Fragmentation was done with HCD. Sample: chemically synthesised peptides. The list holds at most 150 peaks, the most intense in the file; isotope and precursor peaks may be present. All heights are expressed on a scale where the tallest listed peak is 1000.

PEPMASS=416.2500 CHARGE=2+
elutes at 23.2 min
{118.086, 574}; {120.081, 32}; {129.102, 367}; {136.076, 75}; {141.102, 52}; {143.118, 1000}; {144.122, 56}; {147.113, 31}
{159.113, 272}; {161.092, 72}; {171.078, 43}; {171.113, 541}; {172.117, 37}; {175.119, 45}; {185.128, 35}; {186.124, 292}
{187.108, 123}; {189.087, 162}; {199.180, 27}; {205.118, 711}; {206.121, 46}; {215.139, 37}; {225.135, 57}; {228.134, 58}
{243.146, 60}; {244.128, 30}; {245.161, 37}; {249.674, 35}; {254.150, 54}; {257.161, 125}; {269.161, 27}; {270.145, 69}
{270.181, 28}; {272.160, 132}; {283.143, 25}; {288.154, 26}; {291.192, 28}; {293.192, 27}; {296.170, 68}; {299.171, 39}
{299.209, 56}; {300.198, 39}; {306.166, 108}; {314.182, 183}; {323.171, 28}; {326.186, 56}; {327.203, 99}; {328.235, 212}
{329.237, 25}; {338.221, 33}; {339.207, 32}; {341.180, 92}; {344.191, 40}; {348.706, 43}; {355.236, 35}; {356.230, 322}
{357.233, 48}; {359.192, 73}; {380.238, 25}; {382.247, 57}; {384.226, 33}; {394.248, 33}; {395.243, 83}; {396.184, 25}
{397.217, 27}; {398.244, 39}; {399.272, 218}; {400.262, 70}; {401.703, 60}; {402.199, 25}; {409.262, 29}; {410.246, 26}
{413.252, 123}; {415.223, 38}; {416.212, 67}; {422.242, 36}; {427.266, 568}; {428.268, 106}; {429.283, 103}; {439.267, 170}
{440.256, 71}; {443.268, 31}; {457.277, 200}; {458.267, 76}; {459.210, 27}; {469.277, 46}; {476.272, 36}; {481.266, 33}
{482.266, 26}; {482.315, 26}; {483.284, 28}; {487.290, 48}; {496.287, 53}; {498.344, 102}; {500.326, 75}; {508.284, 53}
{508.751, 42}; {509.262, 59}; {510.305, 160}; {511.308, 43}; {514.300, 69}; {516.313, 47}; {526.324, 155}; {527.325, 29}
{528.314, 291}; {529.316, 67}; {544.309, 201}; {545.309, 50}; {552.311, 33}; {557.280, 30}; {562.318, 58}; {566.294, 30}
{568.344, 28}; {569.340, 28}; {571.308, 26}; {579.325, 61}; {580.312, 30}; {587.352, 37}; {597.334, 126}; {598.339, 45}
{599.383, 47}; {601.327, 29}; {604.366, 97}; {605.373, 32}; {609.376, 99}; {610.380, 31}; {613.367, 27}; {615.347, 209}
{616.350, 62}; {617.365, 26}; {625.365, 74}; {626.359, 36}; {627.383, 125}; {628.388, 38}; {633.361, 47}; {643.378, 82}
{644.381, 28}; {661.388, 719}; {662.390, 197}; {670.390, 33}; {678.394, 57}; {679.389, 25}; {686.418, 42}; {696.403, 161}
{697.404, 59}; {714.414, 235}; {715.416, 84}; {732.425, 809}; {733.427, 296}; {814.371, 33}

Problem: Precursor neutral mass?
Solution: In daltons, 830.485, from (m/z − 1.00728) × 2.

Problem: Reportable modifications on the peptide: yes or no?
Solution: No modifications to list.

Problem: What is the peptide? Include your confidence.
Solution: VAGKGITSV
ID confidence: 0.99

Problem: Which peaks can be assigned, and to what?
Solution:
mz,ion
118.09,y1
143.12,a2
144.12,a2 isotope
161.09,int TS-CO
171.08,int TS-H2O
171.11,b2
172.12,b2 isotope
186.12,int GK
187.11,y2-H2O
189.09,int TS
205.12,y2
206.12,y2 isotope
215.14,int IT
228.13,b3
243.15,int GKG
254.15,int GIT-H2O
257.16,int AGK
272.16,int GIT
288.15,y3-H2O
299.21,int KGI
306.17,y3
314.18,int AGKG
328.24,a4
329.24,a4 isotope
338.22,b4-H2O
339.21,b4-NH3
348.71,b8-H2O²⁺
356.23,b4
357.23,b4 isotope
359.19,int GITS
395.24,b5-H2O
413.25,b5
476.27,y5
604.37,y6
605.37,y6 isotope
609.38,b7-H2O
610.38,b7-H2O isotope
627.38,b7
628.39,b7 isotope
643.38,y7-H2O
644.38,y7-H2O isotope
661.39,y7
662.39,y7 isotope
686.42,a8
696.40,b8-H2O
697.40,b8-H2O isotope
714.41,b8
715.42,b8 isotope
732.43,y8
733.43,y8 isotope

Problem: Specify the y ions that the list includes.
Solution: y1, y2, y3, y5, y6, y7 and y8.